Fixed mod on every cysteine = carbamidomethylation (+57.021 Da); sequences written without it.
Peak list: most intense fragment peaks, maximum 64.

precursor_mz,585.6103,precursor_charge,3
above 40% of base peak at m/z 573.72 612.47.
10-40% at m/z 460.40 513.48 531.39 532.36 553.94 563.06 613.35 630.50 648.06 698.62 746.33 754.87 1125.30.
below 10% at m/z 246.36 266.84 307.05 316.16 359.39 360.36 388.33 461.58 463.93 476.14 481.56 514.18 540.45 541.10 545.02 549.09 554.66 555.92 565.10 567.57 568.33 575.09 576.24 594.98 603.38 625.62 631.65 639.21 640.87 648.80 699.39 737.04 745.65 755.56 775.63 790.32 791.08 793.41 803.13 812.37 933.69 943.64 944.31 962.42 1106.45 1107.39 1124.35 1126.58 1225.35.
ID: LN[+0.9840]GGDWCGTYVATIAR (0.40)
Fragment assignments:
  246.36 y_2
  359.39 y_3
  360.36 y_3+i
  460.40 y_4
  461.58 y_4+i
  513.48 y_5-H2O
  531.39 y_5
  532.36 y_5+i
  612.47 y_6-H2O or b_11²⁺
  630.50 y_6
  631.65 y_6+i
  648.06 b_12²⁺
  698.62 y_12-NH3²⁺ or b_13²⁺
  746.33 b_14-H2O²⁺
  755.56 b_14²⁺
  775.63 y_7-H2O
  962.42 b_9

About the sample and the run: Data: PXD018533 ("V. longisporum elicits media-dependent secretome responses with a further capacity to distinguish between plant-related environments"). In terms of species, the sample is from Verticillium longisporum. Experimental condition: strain: Vl43; material: culture supernatant (exoproteome); medium: simulated xylem medium; time: 4 days in test medium after 4 days pre-culture. Proteolytic enzyme: trypsin. The instrument was LTQ Orbitrap Velos, and the fragmentation method was CID. MS2 resolution: low (0.5 m/z tolerance).